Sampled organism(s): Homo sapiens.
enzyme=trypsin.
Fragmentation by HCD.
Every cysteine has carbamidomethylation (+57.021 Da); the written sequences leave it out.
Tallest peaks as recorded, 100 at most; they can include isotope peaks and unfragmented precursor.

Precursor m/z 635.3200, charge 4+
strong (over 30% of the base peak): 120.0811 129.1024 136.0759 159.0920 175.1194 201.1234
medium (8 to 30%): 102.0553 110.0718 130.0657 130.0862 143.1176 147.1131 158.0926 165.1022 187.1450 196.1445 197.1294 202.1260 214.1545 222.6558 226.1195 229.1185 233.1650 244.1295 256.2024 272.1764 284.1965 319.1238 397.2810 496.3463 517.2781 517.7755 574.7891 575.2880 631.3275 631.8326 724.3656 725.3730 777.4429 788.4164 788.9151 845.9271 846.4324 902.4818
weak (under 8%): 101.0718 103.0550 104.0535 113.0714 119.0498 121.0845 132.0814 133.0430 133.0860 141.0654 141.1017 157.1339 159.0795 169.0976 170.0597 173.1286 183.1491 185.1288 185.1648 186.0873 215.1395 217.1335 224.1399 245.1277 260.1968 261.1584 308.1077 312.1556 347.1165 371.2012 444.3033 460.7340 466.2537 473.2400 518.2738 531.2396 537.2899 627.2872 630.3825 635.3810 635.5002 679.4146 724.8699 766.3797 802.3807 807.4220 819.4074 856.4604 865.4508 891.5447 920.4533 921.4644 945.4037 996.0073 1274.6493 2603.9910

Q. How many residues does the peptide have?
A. It contains 19 residues.

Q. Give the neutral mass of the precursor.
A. By the relation M = (m/z − 1.00728) × 4, M is 2537.251 Da.

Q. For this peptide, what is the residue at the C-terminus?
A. Arginine (R).

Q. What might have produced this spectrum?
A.
  QLFCWIDKWIDLTMEDIRR - 99%

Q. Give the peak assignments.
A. 175.1194 [y1], 444.3033 [y3], 222.6558 [y3(2+)], 819.4074 [y6], 920.4533 [y7], 460.7340 [y7(2+)], 517.2781 [y8(2+)], 574.7891 [y9(2+)], 631.3275 [y10(2+)], 724.3656 [y11(2+)], 788.4164 [y12(2+)], 845.9271 [y13(2+)], 902.4818 [y14(2+)], 766.3797 [y17(3+)], 158.0926 [y1-NH3], 802.3807 [y6-NH3], 224.1399 [b2-H2O], 371.2012 [b3-H2O], 531.2396 [b4-H2O], 101.0718 [a1], 214.1545 [a2], 102.0553 [imm(E)], 104.0535 [imm(M)], 120.0811 [imm(F)], 133.0430 [imm(C(cam))], 159.0920 [imm(W)], 121.0845 [imm(F) isotope], 517.7755 [y8(2+) isotope], 518.2738 [y8(2+) 2nd isotope], 575.2880 [y9(2+) isotope], 631.8326 [y10(2+) isotope], 724.8699 [y11(2+) isotope], 788.9151 [y12(2+) isotope], 846.4324 [y13(2+) isotope], 921.4644 [y7 isotope]

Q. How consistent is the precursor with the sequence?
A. From the calculated m/z, 635.3213, an error of -2.0 ppm follows.

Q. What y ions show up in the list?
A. y1, y3, y6, y7, y8, y9, y10, y11, y12, y13, y14 and y17.